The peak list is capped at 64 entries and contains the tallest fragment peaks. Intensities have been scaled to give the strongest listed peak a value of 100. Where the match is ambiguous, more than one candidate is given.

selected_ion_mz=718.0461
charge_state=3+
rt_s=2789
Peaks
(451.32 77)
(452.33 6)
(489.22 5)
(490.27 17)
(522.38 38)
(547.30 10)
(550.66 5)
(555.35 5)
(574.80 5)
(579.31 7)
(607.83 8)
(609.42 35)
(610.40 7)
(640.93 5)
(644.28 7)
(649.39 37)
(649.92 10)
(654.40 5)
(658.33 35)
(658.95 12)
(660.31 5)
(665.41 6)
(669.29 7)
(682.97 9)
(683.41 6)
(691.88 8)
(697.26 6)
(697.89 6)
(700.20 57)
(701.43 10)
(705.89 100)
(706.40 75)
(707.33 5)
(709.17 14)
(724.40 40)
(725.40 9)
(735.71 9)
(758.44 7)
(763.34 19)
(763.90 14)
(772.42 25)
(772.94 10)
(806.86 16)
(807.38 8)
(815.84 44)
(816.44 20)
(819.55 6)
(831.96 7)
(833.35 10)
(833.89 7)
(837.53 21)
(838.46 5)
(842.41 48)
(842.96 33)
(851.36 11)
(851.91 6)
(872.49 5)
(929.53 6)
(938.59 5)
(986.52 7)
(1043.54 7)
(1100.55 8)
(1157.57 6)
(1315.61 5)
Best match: [TMTpro]-GQGPGGGGGGGGGGTLDSAK[TMTpro], 0.99
Chemical formula: C76[13C]14H148N24[15N]4O32; Termini: one end was not made by the enzyme; Order not fixed by the main ion series: G1-Q2
What each peak is: {"451.32": "y1", "452.33": "y1 isotope", "490.27": "b2", "522.38": "y2", "547.30": "b3", "555.35": "y9++", "579.31": "b13++", "607.83": "b14++", "609.42": "y3", "610.40": "y3 isotope", "640.93": "y12++", "644.28": "b4", "649.39": "b15-H2O++", "658.33": "b15++", "669.29": "y13++", "683.41": "b5-H2O", "697.89": "y14++", "705.89": "b16-H2O++", "724.40": "y4", "725.40": "y4 isotope", "758.44": "b6", "763.34": "b17-H2O++", "772.42": "b17++", "806.86": "b18-H2O++", "815.84": "b18++", "819.55": "y5-H2O", "831.96": "y18++", "837.53": "y5", "838.46": "y5 isotope", "842.41": "b19-H2O++", "851.36": "b19++", "872.49": "b8", "929.53": "b9", "938.59": "y6", "986.52": "b10", "1043.54": "b11", "1100.55": "b12", "1157.57": "b13", "1315.61": "b15"}

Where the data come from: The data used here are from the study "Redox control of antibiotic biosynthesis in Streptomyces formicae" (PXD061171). The sample was prepared from Streptomyces formicae. Recorded for this sample: material: whole-cell biomass; medium: SFM agar; time: 5 days growth. Proteins were subjected to digestion with trypsin. Instrument: Orbitrap Eclipse (fragmentation by CID). Low-resolution MS/MS; allow 0.5 m/z on fragment masses.